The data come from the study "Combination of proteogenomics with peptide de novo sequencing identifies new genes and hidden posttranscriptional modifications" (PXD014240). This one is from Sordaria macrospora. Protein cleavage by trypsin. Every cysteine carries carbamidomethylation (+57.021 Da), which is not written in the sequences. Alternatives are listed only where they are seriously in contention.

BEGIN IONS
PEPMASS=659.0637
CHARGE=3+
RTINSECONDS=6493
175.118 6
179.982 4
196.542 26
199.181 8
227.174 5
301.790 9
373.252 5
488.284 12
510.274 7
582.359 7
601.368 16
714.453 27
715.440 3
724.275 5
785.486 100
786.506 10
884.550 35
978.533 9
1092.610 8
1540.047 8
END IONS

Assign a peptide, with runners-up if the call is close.
ILQNLAGGPNIVALLDVVR [high]

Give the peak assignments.
  785.486 y7
  884.550 y8
  714.453 y6
  601.368 y5
  488.284 y4
  978.533 b10
  199.181 a2
  582.359 b5
  175.118 y1
  227.174 b2
  373.252 y3

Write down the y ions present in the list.
y1, y3, y4, y5, y6, y7 and y8.

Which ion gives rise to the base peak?
The peak at m/z 785.486 is y7: the last 7 residues (ALLDVVR), charge 1+.

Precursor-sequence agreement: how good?
The calculated m/z comes out at 659.0615, for an error of +3.4 ppm.